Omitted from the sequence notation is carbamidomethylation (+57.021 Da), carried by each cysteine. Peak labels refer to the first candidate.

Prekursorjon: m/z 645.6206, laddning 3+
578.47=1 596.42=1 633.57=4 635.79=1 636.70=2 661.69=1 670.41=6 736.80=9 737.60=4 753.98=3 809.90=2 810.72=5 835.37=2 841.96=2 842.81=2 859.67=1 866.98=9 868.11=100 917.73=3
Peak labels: 670.41 -> y12++
Best candidate: FTVTFPEDYGNEEMAGK - 60%; alternatively none of these - 40%
Observed mass: 1933.840 Da

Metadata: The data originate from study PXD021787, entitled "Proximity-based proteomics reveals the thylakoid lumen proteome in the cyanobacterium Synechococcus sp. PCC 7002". Species listed for the study: Synechococcus sp. and Picosynechococcus sp. PCC 7002. Experimental condition: strain: PCC 7002; material: cells; medium: A+ medium, 37 °C, continuous light; treatment: biotin-phenol 2.5 mM 30 min then H2O2 10 mM 1 min (APEX2 labelling); extract: streptavidin enrichment of biotinylated proteins, on-bead trypsin digest. The protein sample was treated with trypsin for digestion. Spectrometer: Q Exactive HF-X. Low-resolution MS/MS; allow 0.5 m/z on fragment masses.